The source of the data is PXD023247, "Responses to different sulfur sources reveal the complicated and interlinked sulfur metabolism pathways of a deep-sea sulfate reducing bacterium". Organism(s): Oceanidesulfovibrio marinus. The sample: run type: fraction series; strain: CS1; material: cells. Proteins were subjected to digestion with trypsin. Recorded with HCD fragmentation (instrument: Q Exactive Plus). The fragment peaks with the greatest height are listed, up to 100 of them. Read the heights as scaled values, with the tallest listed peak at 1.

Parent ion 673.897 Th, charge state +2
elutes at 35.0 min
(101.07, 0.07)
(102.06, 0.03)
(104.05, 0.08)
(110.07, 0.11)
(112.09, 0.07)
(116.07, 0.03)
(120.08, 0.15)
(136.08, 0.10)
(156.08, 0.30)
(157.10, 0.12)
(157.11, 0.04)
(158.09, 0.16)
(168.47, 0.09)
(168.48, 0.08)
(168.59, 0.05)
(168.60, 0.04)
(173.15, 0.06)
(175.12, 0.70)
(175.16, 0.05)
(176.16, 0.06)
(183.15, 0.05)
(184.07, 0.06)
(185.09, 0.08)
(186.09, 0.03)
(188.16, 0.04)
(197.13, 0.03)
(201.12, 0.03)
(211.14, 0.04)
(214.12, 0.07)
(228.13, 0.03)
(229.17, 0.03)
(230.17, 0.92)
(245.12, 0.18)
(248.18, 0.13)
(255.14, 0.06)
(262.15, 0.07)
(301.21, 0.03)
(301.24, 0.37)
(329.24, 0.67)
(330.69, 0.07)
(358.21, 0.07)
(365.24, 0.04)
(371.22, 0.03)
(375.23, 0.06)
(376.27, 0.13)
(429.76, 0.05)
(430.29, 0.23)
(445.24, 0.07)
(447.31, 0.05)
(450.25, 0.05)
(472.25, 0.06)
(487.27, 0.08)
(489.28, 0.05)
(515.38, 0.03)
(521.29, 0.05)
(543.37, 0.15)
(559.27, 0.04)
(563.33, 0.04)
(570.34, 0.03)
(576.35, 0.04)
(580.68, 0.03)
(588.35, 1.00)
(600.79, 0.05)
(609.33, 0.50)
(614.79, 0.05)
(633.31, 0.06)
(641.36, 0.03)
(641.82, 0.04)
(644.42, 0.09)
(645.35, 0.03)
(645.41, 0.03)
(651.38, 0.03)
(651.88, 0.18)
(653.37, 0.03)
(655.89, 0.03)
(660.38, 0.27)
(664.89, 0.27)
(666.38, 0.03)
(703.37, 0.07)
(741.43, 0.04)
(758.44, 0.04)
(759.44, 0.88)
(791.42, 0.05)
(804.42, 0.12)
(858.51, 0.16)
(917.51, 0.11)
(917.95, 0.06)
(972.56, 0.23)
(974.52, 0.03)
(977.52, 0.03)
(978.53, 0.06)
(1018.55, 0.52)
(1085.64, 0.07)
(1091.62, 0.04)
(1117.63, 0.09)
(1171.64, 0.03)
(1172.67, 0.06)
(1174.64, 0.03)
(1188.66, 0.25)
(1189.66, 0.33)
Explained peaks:
175.12: y1 +R
262.15: y2 +S
375.23: y3 +L
489.28: y4 +N
588.35: y5 +V
703.37: y6 +D
804.42: y7 +T
917.51: y8 +L
1018.55: y9 +T
329.24: b1 +(+229.16)-V
430.29: b2 +T
543.37: b3 +L
644.42: b4 +T
759.44: b5 +D
858.51: b6 +V
972.56: b7 +N
1085.64: b8 +L
1172.67: b9 +S
157.11: y1-H2O
158.09: y1-NH3
245.12: y2-NH3
358.21: y3-NH3
472.25: y4-NH3
570.34: y5-H2O
450.25: y8-H2O++
741.43: b5-H2O
301.24: a1
515.38: a3
664.89: parent-H2O++
201.12: int LS
214.12: int VN
228.13: int NL
112.09: Imm-R-NH3
230.17: tag ion
Likeliest peptide: (+229.16)-VTLTDVNLSR (confidence 0.99)
PTMs: a TMT 6/10/11-plex tag on the N-terminus
Chemical formula: C55[13C]4H104N15[15N]O19
Calculated mass: 1345.7768 Da
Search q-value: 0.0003
Source protein: Ribonuclease R (rnr, A0ABX6N9Z5)
Organism: Oceanidesulfovibrio marinus
Measured neutral mass: 1345.779 Da
Order taken from the database: none